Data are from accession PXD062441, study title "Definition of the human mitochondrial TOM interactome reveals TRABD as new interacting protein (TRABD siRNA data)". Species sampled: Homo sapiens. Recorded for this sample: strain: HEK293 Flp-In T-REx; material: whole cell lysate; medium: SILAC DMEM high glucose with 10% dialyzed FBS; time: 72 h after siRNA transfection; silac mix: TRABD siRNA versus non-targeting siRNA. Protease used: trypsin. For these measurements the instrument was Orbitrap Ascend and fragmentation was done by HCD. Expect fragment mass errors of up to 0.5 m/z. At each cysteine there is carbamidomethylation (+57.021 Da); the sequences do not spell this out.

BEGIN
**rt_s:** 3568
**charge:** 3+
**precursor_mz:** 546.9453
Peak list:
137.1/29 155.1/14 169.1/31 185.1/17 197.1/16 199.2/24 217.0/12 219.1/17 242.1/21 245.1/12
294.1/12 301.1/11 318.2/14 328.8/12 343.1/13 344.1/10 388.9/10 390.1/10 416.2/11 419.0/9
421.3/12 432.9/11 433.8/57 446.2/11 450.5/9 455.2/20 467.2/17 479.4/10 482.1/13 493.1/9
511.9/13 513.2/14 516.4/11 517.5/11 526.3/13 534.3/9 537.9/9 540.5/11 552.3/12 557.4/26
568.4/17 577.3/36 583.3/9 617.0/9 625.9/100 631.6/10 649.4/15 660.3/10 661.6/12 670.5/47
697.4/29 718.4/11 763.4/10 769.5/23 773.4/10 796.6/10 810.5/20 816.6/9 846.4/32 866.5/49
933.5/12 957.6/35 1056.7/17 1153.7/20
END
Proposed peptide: GSDEPPVFLEIHYK(+8)
P(correct): 0.99
PTMs: a heavy SILAC label on K14 | Formula: C70[13C]6H111N15[15N]2O23 | Explained intensity: 31% | Cleavages seen: 10 of 13 | Organism: Homo sapiens | Residues whose order the peaks leave open: G1-E4
Fragment ions: 155.1 -> y_1+; 318.2 -> y_2+; 455.2 -> y_3+; 479.4 -> y_7++; 568.4 -> y_4+; 577.3 -> y_9++; 583.3 -> b_6+; 625.9 -> y_10++; 661.6 -> b_12++; 697.4 -> y_5+; 810.5 -> y_6+; 957.6 -> y_7+; 1056.7 -> y_8+; 1153.7 -> y_9+